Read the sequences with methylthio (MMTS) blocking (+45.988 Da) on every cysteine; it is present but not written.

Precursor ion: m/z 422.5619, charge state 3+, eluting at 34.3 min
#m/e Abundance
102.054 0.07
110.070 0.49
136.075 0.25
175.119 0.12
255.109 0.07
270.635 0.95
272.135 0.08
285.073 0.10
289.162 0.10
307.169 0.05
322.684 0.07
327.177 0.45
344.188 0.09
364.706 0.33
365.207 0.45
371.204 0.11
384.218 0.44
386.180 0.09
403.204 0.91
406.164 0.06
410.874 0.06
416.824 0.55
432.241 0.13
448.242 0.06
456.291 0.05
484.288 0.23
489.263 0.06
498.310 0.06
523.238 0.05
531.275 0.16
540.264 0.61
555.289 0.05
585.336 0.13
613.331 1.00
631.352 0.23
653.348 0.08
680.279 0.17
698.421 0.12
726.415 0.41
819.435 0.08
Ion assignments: 175.12 y1 | 289.16 y2 | 403.20 y3 | 540.26 y4 | 270.64 y4^2 | 653.35 y5 | 327.18 y5^2 | 448.24 y7^2 | 384.22 y9^3 | 272.14 b2 | 371.20 b3 | 484.29 b4 | 613.33 b5 | 307.17 b5^2 | 726.42 b6 | 432.24 b7^2 | 489.26 b8^2 | 386.18 y3-17 | 523.24 y4-17 | 255.11 b2-17 | 456.29 a4 | 585.34 a5 | 698.42 a6 | 102.05 Imm-E | 110.07 Imm-H
Suggested sequence: DRVLEIHNNR
ID confidence: 99%
Modified residues: none | Molecular formula: C52H88N20O17 | Calculated mass: 1264.6636 Da | Precursor mass error: +0.2 ppm | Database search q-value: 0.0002 | Observed mass: 1264.664 Da | Order not fixed by the main ion series: none

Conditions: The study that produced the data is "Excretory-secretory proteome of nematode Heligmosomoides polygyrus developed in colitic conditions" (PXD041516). Source species: Heligmosomoides polygyrus bakeri. Sample conditions: material: excretory-secretory products; time: L4 stage (6 days post infection). Digestion of the proteins employed trypsin. Instrument used: LTQ Orbitrap Elite.